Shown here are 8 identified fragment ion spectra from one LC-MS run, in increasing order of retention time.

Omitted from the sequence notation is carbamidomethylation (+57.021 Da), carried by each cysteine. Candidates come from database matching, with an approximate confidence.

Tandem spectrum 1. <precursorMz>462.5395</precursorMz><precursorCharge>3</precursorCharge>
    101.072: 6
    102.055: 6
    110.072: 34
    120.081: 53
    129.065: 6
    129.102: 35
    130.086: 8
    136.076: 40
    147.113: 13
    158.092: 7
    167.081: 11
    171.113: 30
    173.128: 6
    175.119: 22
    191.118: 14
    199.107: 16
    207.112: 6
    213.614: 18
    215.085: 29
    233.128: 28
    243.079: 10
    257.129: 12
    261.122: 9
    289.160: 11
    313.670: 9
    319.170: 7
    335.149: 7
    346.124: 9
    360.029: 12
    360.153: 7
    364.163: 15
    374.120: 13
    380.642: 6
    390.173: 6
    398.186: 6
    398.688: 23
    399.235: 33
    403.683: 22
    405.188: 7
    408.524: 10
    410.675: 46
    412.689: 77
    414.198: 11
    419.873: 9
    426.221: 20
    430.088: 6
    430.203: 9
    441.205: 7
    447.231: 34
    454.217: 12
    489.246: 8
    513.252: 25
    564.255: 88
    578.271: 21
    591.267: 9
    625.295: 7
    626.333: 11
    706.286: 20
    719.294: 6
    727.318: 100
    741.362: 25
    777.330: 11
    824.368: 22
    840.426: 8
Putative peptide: M[+15.9949]M[+15.9949]NHVDLSHNR
ID confidence: 99%
Formula: C54H88N20O19S2; Protein: CD180 antigen (Cd180, Q62192); Taxon: Mus musculus; Measured neutral mass: 1384.597 Da
Fragment annotation:
175.12: y1
289.16: y2
426.22: y3
213.61: y3++
513.25: y4
257.13: y4++
626.33: y5
313.67: y5++
741.36: y6
840.43: y7
489.25: y8++
380.64: b6++
158.09: y1-NH3
441.21: precursor-CH4SO+++
110.07: H immonium

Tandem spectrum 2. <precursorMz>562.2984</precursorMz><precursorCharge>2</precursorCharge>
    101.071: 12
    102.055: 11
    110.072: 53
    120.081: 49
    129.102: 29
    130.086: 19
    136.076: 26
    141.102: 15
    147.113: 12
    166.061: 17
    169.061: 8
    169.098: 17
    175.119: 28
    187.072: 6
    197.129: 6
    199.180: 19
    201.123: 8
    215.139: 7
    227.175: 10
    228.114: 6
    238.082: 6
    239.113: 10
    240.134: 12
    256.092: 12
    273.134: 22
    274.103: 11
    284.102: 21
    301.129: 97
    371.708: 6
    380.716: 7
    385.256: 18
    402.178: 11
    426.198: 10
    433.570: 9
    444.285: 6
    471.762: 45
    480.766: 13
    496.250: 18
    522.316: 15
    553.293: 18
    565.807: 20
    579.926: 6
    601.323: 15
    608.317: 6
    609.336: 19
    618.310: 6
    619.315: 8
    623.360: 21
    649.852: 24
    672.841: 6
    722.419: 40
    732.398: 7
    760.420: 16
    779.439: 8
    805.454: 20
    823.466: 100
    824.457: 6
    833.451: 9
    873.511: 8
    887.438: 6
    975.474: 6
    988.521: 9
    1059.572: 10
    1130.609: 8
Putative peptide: YHTLLGTYR
ID confidence: 99%
Formula: C52H78N14O14; Protein: Stabilin-2 (Stab2, Q8R4U0); Taxon: Mus musculus; Measured neutral mass: 1122.582 Da
Fragment annotation:
175.12: y1
496.25: y4
609.34: y5
722.42: y6
823.47: y7
480.77: y8++
301.13: b2
402.18: b3
805.45: y7-H2O
471.76: y8-H2O++
273.13: a2
553.29: precursor-H2O++
197.13: internal TL-H2O
199.18: internal LL-CO
215.14: internal TL
227.18: internal LL
239.11: internal HT
110.07: H immonium
136.08: Y immonium

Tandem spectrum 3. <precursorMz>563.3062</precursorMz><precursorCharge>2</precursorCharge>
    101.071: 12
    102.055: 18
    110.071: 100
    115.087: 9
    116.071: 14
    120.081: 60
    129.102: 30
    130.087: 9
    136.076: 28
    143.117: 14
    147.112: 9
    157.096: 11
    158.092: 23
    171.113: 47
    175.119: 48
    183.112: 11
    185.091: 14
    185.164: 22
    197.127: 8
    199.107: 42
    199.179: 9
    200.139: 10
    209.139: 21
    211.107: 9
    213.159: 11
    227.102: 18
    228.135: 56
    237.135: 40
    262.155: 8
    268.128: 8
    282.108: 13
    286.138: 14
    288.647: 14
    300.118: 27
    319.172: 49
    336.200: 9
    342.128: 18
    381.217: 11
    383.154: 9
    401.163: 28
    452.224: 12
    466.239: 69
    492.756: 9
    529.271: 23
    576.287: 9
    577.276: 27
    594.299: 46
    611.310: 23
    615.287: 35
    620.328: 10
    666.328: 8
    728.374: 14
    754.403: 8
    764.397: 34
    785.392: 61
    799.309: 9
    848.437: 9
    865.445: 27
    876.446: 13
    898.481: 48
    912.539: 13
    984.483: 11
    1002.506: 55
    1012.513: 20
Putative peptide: INLGIYYNR
ID confidence: 99%
Formula: C52H80N14O14; Protein: Sialidase-3 (Neu3, Q9JMH7); Taxon: Mus musculus; Measured neutral mass: 1124.598 Da
Fragment annotation:
175.12: y1
452.22: y3
615.29: y4
728.37: y5
785.39: y6
898.48: y7
1012.51: y8
228.14: b2
158.09: y1-NH3
211.11: b2-NH3
381.22: b4-NH3
200.14: a2
136.08: Y immonium

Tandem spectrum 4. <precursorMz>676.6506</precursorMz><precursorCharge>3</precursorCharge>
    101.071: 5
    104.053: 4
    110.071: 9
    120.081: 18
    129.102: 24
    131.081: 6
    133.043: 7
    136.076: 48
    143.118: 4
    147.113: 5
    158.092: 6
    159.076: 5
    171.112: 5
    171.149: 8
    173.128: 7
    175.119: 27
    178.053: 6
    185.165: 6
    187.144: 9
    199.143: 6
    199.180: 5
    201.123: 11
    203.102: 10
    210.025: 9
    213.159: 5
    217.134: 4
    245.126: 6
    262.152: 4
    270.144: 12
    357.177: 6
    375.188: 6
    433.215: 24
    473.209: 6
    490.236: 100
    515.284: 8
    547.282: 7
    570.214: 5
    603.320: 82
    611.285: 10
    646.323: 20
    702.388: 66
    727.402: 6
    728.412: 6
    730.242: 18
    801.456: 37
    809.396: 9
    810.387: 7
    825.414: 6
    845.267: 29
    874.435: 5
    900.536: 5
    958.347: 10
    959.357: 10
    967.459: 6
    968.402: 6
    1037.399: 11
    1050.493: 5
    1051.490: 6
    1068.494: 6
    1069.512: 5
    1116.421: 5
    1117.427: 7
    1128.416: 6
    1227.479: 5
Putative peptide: SSLSYEDADCVVVIGGNSR
ID confidence: 99%
Formula: C83H134N24O33S; Protein: Macrophage mannose receptor 1 (Mrc1, Q61830); Taxon: Mus musculus; Measured neutral mass: 2026.930 Da
Fragment annotation:
175.12: y1
262.15: y2
433.22: y4
490.24: y5
603.32: y6
702.39: y7
801.46: y8
375.19: b4
1128.42: b10
1227.48: b11
158.09: y1-NH3
245.13: y2-NH3
473.21: y5-NH3
270.14: b3-H2O
357.18: b4-H2O
143.12: internal IG-CO
171.11: internal IG
171.15: internal VV-CO
173.13: internal SL-CO
185.17: internal VI-CO
199.14: internal VV
201.12: internal SL
213.16: internal VI
133.04: C(cam) immonium
136.08: Y immonium

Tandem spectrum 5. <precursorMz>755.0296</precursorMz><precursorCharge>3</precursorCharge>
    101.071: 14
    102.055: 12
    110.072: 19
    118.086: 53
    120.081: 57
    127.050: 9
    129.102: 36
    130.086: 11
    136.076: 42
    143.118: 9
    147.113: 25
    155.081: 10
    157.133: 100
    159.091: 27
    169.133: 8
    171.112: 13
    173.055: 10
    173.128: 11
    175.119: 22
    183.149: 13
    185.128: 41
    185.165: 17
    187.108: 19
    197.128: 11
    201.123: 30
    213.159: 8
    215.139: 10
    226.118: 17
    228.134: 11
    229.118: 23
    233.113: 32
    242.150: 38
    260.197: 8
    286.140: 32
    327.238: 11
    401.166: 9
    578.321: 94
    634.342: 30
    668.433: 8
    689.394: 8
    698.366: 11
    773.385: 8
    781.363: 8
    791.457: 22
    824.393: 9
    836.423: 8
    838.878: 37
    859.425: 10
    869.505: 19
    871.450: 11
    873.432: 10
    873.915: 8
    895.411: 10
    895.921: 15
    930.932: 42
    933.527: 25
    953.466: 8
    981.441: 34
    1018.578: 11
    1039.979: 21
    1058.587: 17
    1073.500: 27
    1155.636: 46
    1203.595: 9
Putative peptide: ALGGEDDLAKREDEFVDLGDV
ID confidence: 90%
Formula: C96H151N25O38; Protein: Myotubularin-related protein 12 (Mtmr12, Q80TA6); Taxon: Mus musculus; Measured neutral mass: 2262.067 Da
Fragment annotation:
118.09: y1
233.11: y2
1039.98: y19++
185.13: b2
242.15: b3
930.93: b17++
1073.50: b20++
953.47: b10-NH3
157.13: a2
228.13: internal LGG
286.14: internal DLG
401.17: internal DLGD
102.06: E immonium
120.08: F immonium

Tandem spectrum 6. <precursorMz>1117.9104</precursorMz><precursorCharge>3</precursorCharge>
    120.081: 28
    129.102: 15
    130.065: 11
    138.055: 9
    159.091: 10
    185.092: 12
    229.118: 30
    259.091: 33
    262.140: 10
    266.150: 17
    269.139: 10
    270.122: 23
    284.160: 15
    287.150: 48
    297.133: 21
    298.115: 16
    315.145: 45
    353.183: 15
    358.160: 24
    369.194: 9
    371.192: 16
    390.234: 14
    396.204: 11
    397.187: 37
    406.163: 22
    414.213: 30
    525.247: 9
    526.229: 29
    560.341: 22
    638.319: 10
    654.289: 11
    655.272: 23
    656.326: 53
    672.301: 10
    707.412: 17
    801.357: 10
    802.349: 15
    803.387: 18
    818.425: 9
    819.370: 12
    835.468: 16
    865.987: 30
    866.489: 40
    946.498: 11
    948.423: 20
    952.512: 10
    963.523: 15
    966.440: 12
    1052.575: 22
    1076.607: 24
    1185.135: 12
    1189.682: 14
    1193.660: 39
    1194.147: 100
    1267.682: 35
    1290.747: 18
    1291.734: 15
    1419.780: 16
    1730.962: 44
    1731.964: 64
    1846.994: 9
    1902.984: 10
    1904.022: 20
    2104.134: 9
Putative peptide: QWVEEFFPSVSLGDPTLETLLQQFGLKDK
ID confidence: 99%
Formula: C156H235N35O47; Protein: Lipase maturation factor 2 (Lmf2, Q8C3X8); Taxon: Mus musculus; Measured neutral mass: 3350.709 Da
Fragment annotation:
262.14: y2
390.23: y3
560.34: y5
707.41: y6
835.47: y7
963.52: y8
1076.61: y9
1189.68: y10
1290.75: y11
1419.78: y12
1730.96: y15
865.99: y15++
1902.98: y17
1193.66: y22++
315.15: b2
414.21: b3
672.30: b5
819.37: b6
966.44: b7
129.10: y1-H2O
818.43: y7-NH3
946.50: y8-NH3
1185.14: y22-NH3++
297.13: b2-H2O
298.12: b2-NH3
396.20: b3-H2O
397.19: b3-NH3
525.25: b4-H2O
526.23: b4-NH3
654.29: b5-H2O
655.27: b5-NH3
801.36: b6-H2O
802.35: b6-NH3
948.42: b7-H2O
287.15: a2
185.09: internal PS
229.12: internal VE
259.09: internal EE
266.15: internal PSV-H2O
284.16: internal PSV
358.16: internal VEE
371.19: internal PSVS
406.16: internal EEF
120.08: F immonium
159.09: W immonium
866.49: y15++ M+1
1731.96: y15 M+1

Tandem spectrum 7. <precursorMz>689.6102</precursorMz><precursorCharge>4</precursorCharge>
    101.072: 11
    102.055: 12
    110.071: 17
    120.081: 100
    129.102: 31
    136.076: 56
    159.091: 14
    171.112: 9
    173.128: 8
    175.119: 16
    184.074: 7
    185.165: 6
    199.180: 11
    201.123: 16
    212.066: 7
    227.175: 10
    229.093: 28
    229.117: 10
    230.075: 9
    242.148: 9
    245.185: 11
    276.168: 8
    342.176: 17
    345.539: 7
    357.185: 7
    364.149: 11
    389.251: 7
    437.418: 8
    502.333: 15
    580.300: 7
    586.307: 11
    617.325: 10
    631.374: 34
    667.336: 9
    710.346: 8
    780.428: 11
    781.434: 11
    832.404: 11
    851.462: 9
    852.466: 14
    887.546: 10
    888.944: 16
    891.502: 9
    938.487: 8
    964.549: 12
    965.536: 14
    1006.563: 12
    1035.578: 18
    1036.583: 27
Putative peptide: ICQAIETYDLQTLSLDFLELLTR
ID confidence: 90%
Formula: C123H199N29O40S; Protein: Formin-like protein 1 (Fmnl1, Q9JL26); Taxon: Mus musculus; Measured neutral mass: 2754.412 Da
Fragment annotation:
175.12: y1
276.17: y2
389.25: y3
502.33: y4
631.37: y5
1006.56: y8
586.31: b5
101.07: Q immonium
102.06: E immonium
120.08: F immonium
136.08: Y immonium

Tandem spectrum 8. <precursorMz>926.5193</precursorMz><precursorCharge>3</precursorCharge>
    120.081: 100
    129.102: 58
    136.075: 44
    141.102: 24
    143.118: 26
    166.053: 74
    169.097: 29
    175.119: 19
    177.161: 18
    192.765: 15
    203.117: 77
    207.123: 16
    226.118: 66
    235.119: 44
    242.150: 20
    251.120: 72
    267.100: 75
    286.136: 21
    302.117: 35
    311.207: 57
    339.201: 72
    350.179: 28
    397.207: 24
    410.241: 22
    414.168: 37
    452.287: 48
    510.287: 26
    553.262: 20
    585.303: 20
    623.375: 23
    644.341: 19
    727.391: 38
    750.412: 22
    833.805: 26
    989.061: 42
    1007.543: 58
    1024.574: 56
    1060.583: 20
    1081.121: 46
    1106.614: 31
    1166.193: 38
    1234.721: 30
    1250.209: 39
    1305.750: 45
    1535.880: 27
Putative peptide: FMPAGLIAGASLLMVAKVGISLLSSPHP
ID confidence: 90%
Formula: C128H213N31O33S2; Protein: Transmembrane protein 14C (Tmem14c, Q9CQN6); Taxon: Mus musculus; Measured neutral mass: 2776.536 Da
Fragment annotation:
350.18: y3
750.41: y7
1007.54: y10
1106.61: y11
1234.72: y12
1305.75: y13
1535.88: y15
989.06: y20++
1024.57: y21++
1081.12: y22++
1166.19: y24++
1250.21: y26++
235.12: y2-H2O
251.12: a2
226.12: internal PAG
242.15: internal AGL
339.20: internal PAGL
452.29: internal PAGLI
120.08: F immonium

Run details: In terms of species, the sample is from Mus musculus. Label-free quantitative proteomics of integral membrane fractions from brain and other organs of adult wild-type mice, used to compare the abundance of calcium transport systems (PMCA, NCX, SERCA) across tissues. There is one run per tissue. Experimental condition: genotype: wild type; material: spleen; extract: integral membrane fraction (carbonate-extracted); time: adult. Enzyme used for proteolysis: trypsin.